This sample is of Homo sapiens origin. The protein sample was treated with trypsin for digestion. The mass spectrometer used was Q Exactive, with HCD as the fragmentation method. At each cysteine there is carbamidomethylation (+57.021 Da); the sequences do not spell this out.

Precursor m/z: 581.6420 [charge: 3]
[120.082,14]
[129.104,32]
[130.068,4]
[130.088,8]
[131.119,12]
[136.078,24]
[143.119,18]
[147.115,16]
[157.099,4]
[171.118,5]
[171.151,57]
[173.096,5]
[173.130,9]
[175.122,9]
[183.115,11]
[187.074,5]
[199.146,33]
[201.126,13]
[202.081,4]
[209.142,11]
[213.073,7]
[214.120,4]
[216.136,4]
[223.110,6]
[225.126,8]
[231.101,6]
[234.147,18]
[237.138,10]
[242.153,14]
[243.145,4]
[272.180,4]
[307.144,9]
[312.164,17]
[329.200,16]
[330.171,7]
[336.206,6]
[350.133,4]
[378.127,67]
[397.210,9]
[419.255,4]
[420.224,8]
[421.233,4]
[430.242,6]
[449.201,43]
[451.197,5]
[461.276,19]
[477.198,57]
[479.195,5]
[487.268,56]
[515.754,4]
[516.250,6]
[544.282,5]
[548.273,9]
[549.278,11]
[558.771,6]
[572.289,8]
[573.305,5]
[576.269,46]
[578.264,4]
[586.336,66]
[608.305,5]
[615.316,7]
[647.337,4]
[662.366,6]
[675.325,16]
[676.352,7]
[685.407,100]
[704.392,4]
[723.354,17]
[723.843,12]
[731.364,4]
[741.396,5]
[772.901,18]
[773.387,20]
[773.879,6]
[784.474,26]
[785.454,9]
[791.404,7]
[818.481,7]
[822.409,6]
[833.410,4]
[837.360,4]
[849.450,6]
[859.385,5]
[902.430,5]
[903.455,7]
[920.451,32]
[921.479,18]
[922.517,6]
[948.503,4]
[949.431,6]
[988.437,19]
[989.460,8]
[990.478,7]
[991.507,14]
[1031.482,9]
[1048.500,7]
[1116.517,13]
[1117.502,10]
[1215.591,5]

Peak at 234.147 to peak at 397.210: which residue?
The residue mass of tyrosine (Y) is 163.063, which matches the gap of 163.063.

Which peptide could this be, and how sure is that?
#1 VVVTEVKEEDAFYSK, probability 0.99

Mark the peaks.
ion	m/z
a2	171.151
b2	199.146
y1-H2O	129.104
imm(Y)	136.078
y8	988.437
y2	234.147
y12^2+	723.354
y1	147.115
imm(F)	120.082
y9	1116.517
y3	397.210
y1-NH3	130.088
y5	615.316
y9^2+	558.771
y14^2+	822.409
y4	544.282
y7	859.385
y10	1215.591
y10^2+	608.305
y2-H2O	216.136

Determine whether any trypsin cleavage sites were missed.
1, located after K7.